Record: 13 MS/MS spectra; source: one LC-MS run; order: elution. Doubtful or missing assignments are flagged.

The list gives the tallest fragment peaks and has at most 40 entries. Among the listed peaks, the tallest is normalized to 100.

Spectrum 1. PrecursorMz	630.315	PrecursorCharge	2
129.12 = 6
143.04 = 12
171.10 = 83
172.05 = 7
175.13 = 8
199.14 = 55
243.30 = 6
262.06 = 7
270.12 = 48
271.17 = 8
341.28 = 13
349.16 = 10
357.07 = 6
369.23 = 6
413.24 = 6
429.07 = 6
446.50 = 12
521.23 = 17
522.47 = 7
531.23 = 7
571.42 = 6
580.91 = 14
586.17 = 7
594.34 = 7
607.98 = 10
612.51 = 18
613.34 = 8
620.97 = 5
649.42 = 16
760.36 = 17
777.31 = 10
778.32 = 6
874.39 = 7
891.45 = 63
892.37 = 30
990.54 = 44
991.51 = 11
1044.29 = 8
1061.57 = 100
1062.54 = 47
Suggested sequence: VVAVNQQGDSDK, 99%
Source protein: Nucleic acid binding OB-fold tRNA/helicase-type (Ccel_3023, B8I8Y3); Observed mass: 1258.615 Da
Fragment ions: 129.12 = y1-H2O; 171.10 = a2; 199.14 = b2; 262.06 = y2; 270.12 = b3; 341.28 = a4; 349.16 = y3; 369.23 = b4; 446.50 = y8++; 521.23 = y5; 531.23 = y10++; 580.91 = y11++; 594.34 = b6-NH3; 649.42 = y6; 760.36 = y7-NH3; 777.31 = y7; 874.39 = y8-NH3; 891.45 = y8; 892.37 = y8 iso1; 990.54 = y9; 991.51 = y9 iso1; 1061.57 = y10; 1062.54 = y10 iso1

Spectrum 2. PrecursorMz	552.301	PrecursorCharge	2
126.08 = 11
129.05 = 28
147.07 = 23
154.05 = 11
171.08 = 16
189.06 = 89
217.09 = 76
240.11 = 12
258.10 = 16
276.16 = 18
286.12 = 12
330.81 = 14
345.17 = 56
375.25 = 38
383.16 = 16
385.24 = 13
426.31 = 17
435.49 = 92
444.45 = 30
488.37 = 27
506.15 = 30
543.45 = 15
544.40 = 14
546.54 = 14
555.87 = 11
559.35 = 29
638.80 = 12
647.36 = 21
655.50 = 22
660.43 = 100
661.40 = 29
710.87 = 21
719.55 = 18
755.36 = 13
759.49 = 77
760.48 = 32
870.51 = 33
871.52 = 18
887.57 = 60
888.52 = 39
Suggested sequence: SEQVTAIVEK, 99%
Source protein: Uncharacterized protein (Ccel_3122, B8I087); Observed mass: 1102.587 Da
Fragment ions: 129.05 = y1-H2O; 147.07 = y1; 189.06 = a2; 217.09 = b2; 258.10 = y2-H2O; 276.16 = y2; 330.81 = y6++; 345.17 = b3; 375.25 = y3; 426.31 = b4-H2O; 444.45 = y8++; 488.37 = y4; 543.45 = p-H2O++; 559.35 = y5; 660.43 = y6; 661.40 = y6 iso1; 759.49 = y7; 760.48 = y7 iso1; 870.51 = y8-NH3; 871.52 = y8-NH3 iso1; 887.57 = y8; 888.52 = y8 iso1

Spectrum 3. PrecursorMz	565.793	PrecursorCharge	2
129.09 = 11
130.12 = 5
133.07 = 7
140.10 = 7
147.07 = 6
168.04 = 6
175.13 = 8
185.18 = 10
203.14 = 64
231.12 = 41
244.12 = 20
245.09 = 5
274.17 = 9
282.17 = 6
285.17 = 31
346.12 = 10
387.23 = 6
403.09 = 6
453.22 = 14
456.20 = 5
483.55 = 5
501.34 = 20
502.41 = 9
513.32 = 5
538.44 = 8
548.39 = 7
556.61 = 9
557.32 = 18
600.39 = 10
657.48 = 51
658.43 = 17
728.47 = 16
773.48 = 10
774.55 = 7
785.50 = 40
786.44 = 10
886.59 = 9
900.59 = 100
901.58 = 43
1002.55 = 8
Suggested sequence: TQ(+0.98)DGAGVNLVR, 98%
Source protein: Pirin domain protein (Ccel_2756, B8I7I9); Observed mass: 1129.571 Da
Fragment ions: 175.13 = y1; 203.14 = a2; 231.12 = b2; 274.17 = y2; 346.12 = b3; 387.23 = y3; 403.09 = b4; 456.20 = b5-H2O; 501.34 = y4; 502.41 = y4 iso1; 513.32 = b6-H2O; 556.61 = p-H2O++; 600.39 = y5; 657.48 = y6; 658.43 = y6 iso1; 728.47 = y7; 785.50 = y8; 786.44 = y8 iso1; 900.59 = y9; 901.58 = y9 iso1

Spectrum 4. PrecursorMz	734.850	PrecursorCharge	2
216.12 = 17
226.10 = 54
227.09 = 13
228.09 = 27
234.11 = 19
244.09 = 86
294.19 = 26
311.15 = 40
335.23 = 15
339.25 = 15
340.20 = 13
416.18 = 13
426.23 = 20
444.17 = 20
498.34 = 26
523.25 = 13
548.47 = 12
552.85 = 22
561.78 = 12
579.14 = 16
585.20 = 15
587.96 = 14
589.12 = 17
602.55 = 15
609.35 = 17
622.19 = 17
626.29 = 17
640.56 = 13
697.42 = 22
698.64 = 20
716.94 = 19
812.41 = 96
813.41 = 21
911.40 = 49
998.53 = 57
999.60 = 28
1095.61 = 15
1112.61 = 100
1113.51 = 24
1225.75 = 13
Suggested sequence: ENINSVN(+0.98)AQYTSK, 95%
Source protein: Phage shock protein A, PspA (Ccel_0025, B8I3T6); Observed mass: 1467.685 Da
Fragment ions: 216.12 = a2 or y2-H2O; 226.10 = b2-H2O; 234.11 = y2; 244.09 = b2; 335.23 = y3; 339.25 = b3-H2O; 498.34 = y4; 609.35 = y5-NH3; 626.29 = y5; 697.42 = y6; 812.41 = y7; 813.41 = y7 iso1; 911.40 = y8; 998.53 = y9; 999.60 = y9 iso1; 1095.61 = y10-NH3; 1112.61 = y10; 1113.51 = y10 iso1; 1225.75 = y11

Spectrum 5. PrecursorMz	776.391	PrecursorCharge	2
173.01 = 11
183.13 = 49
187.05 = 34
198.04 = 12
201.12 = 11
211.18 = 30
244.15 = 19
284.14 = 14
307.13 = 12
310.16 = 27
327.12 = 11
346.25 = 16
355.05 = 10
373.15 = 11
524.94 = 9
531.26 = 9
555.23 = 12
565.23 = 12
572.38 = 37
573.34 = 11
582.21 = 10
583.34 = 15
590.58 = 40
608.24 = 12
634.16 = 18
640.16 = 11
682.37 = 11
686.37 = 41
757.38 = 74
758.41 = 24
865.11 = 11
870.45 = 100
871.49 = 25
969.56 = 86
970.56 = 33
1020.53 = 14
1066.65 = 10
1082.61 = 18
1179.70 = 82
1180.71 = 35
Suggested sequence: EGGEPIVIANPEGNR, 99%
Source protein: Chaperone protein DnaK (dnaK, B8I305); Observed mass: 1550.767 Da
Fragment ions: 187.05 = b2; 244.15 = b3; 346.25 = y3; 355.05 = b4-H2O; 373.15 = b4; 555.23 = a6 or y5-NH3; 565.23 = b6-H2O; 572.38 = y5; 573.34 = y5 iso1; 583.34 = b6; 590.58 = y11++; 682.37 = b7; 686.37 = y6; 757.38 = y7; 758.41 = y7 iso1; 870.45 = y8; 871.49 = y8 iso1; 969.56 = y9; 970.56 = y9 iso1; 1082.61 = y10; 1179.70 = y11; 1180.71 = y11 iso1

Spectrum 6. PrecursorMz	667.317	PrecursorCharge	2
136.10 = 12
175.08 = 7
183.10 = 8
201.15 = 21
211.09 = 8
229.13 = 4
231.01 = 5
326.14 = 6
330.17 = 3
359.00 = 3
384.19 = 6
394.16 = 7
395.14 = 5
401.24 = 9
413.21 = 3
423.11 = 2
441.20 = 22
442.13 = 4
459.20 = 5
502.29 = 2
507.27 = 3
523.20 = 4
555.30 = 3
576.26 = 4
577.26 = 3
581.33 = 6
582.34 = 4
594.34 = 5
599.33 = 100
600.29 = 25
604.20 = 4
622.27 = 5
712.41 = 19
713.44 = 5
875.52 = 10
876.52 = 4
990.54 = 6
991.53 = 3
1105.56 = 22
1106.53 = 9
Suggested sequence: EVDN(+0.98)YIPTPER, 99%
Source protein: Elongation factor Tu (tuf, B8I5N8); Observed mass: 1332.619 Da
Fragment ions: 136.10 = Imm-Y; 175.08 = y1; 201.15 = a2; 211.09 = b2-H2O; 229.13 = b2; 326.14 = b3-H2O; 384.19 = y3-NH3; 401.24 = y3; 441.20 = b4-H2O; 459.20 = b4; 502.29 = y4; 581.33 = y5-H2O; 599.33 = y5; 600.29 = y5 iso1; 604.20 = b5-H2O; 622.27 = b5; 712.41 = y6; 713.44 = y6 iso1; 875.52 = y7; 876.52 = y7 iso1; 990.54 = y8; 991.53 = y8 iso1; 1105.56 = y9; 1106.53 = y9 iso1

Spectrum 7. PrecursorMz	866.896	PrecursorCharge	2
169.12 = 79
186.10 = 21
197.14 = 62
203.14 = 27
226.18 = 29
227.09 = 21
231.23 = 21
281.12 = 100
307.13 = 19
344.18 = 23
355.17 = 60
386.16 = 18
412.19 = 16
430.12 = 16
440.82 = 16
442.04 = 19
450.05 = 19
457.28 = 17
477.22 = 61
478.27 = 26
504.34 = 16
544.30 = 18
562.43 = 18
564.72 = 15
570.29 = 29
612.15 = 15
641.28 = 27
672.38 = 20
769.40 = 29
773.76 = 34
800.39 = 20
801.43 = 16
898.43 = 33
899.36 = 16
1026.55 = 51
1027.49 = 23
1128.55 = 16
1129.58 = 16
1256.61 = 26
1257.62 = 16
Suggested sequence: MVPQESQAQEQPVFD, 90%
Source protein: Pyruvate:ferredoxin oxidoreductase (Ccel_0016, B8I3S7); Observed mass: 1731.777 Da
Fragment ions: 203.14 = a2; 231.23 = b2; 281.12 = y2; 477.22 = y4; 478.27 = y4 iso1; 672.38 = b6; 800.39 = b7; 1128.55 = b10; 1256.61 = b11; 1257.62 = b11 iso1

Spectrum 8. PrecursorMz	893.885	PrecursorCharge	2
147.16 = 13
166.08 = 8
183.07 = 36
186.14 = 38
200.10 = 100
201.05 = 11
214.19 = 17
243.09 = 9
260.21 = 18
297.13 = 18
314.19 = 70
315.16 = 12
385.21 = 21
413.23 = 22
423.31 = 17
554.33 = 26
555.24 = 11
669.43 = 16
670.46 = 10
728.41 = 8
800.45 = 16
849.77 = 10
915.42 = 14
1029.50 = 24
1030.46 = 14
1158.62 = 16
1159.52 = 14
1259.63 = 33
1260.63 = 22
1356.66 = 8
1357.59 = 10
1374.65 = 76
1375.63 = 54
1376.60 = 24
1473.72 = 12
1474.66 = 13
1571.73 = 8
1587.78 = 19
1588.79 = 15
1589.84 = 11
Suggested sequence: AQNVDTENDMDMYLK, 99%
Source protein: Uncharacterized protein (Ccel_0254, B8I561); Observed mass: 1785.755 Da
Fragment ions: 147.16 = y1; 183.07 = b2-NH3; 200.10 = b2; 260.21 = y2; 297.13 = b3-NH3; 314.19 = b3; 385.21 = a4; 413.23 = b4; 423.31 = y3; 554.33 = y4; 555.24 = y4 iso1; 669.43 = y5; 728.41 = y12-H2O++; 800.45 = y6; 915.42 = y7; 1029.50 = y8; 1030.46 = y8 iso1; 1158.62 = y9; 1159.52 = y9 iso1; 1259.63 = y10; 1260.63 = y10 iso1; 1356.66 = y11-H2O; 1357.59 = y11-NH3; 1374.65 = y11; 1375.63 = y11 iso1; 1473.72 = y12; 1474.66 = y12 iso1; 1587.78 = y13; 1588.79 = y13 iso1

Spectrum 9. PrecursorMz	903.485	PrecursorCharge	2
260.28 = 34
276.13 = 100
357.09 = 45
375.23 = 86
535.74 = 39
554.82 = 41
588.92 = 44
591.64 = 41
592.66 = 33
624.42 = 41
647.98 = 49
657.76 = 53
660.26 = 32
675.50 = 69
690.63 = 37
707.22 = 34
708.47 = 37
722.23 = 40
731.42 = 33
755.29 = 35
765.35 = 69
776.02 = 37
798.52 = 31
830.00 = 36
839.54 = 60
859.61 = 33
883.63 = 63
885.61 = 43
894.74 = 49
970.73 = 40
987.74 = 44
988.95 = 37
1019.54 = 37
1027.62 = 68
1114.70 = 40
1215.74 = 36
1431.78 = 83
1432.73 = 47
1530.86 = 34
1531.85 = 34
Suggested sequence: FKVTN(+0.98)TSGSPINLADLK, 98%
Source protein: Cellulosome anchoring protein cohesin region (Ccel_0728, B8I7V0); Observed mass: 1804.955 Da
Fragment ions: 260.28 = y2; 276.13 = b2; 375.23 = y3 or b3; 624.42 = b12++; 830.00 = y16++; 883.63 = y8; 894.74 = p-H2O++; 970.73 = y9; 1027.62 = y10; 1114.70 = y11; 1215.74 = y12; 1431.78 = y14; 1432.73 = y14 iso1; 1530.86 = y15; 1531.85 = y15 iso1

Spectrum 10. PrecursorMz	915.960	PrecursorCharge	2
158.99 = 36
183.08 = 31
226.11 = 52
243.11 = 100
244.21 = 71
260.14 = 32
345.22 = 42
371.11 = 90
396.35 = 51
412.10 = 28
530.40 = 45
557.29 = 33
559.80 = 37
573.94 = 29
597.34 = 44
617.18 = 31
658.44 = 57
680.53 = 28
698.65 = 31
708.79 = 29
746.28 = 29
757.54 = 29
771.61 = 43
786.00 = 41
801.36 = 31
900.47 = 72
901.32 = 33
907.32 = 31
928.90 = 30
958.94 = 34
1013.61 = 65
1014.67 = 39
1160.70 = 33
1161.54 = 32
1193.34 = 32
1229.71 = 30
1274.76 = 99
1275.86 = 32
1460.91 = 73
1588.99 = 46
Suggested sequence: NQQWNFLELQANTPK, 99%
Source protein: Glucanase (Ccel_0732, B8I7V4); Observed mass: 1829.905 Da
Fragment ions: 158.99 = Imm-W; 226.11 = b2-NH3; 243.11 = b2; 345.22 = y3; 371.11 = b3; 530.40 = y5; 557.29 = b4; 658.44 = y6; 771.61 = y7; 801.36 = b6-NH3; 900.47 = y8; 901.32 = y8 iso1; 907.32 = p-H2O++; 1013.61 = y9; 1014.67 = y9 iso1; 1160.70 = y10; 1274.76 = y11; 1275.86 = y11 iso1; 1460.91 = y12; 1588.99 = y13

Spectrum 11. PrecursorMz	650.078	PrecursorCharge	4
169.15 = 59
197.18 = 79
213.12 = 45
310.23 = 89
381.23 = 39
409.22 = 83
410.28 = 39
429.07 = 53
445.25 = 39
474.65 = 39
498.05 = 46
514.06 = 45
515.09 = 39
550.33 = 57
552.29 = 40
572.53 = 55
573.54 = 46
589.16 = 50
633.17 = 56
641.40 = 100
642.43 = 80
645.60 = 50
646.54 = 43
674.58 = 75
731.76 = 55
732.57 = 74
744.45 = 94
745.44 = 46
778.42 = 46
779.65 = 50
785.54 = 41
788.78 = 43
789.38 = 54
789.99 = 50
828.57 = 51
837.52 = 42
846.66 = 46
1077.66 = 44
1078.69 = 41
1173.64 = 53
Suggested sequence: PVIVYGDYNNDGNVDALDFAGLKK, 99%
Source protein: Endoglucanase A (celCCA, P17901); Observed mass: 2596.283 Da
Fragment ions: 169.15 = a2; 197.18 = b2; 310.23 = b3; 409.22 = b4; 445.25 = y4; 572.53 = b5; 674.58 = y13++; 731.76 = y14++; 744.45 = b7; 745.44 = b7 iso1; 778.42 = y7; 789.38 = y15++; 1077.66 = y10

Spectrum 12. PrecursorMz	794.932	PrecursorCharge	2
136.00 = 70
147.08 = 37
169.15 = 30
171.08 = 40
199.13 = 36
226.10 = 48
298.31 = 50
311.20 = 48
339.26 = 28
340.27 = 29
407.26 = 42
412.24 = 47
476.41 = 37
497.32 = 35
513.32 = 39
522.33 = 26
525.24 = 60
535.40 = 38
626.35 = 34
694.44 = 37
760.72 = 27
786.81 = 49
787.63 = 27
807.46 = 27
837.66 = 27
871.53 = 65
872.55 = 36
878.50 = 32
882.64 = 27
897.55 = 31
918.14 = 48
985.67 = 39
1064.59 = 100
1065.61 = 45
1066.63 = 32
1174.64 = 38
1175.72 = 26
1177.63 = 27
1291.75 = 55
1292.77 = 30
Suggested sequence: TPVNIGQ(+0.98)ALATDIFK, 95%
Source protein: Type 3a cellulose-binding domain protein (Ccel_1491, B8I218); Observed mass: 1587.849 Da
Fragment ions: 147.08 = y1; 171.08 = a2; 199.13 = b2; 298.31 = b3; 407.26 = y3; 412.24 = b4; 497.32 = a5; 522.33 = y4; 525.24 = b5; 694.44 = y6; 807.46 = y7; 878.50 = y8; 1064.59 = y10; 1065.61 = y10 iso1; 1177.63 = y11; 1291.75 = y12; 1292.77 = y12 iso1

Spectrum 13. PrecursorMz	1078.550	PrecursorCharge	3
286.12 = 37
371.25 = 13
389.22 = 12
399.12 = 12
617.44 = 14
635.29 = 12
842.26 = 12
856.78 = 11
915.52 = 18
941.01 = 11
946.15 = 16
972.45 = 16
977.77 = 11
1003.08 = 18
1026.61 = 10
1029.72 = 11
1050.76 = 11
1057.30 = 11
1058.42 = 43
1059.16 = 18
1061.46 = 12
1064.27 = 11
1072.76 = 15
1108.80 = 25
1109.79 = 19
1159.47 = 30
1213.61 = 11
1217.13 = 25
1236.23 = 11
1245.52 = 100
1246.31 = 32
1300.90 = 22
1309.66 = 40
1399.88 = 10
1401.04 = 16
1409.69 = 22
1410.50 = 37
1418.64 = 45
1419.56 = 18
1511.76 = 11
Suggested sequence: DLGIW(+31.99)QGDTTGDLM(+15.99)LGEDLTRAQGAVLVLK, 40%
Observed mass: 3232.628 Da
Fragment ions: 286.12 = b3; 371.25 = a4; 399.12 = b4; 617.44 = b5; 842.26 = y16++; 915.52 = y17++; 946.15 = y26+++; 972.45 = y18++; 1029.72 = y19++; 1058.42 = y20++; 1072.76 = p-H2O+++; 1108.80 = y21++; 1217.13 = y23++; 1236.23 = y24-H2O++; 1245.52 = y24++; 1309.66 = y25++; 1409.69 = y26-NH3++ or y26-H2O++; 1418.64 = y26++

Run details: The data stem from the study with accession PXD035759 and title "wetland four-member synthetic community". A four-species synthetic wetland community (cellulolytic fermenter, sulfate reducer, hydrogenotrophic and acetoclastic methanogens) was grown on cellulose for 7 days, with or without daily sulfate addition, to study cross-feeding and the response to sulfate intrusion. enzyme=trypsin. The instrument was LTQ Orbitrap Elite, and the fragmentation method was HCD. Fragment m/z values are accurate only to about 0.5.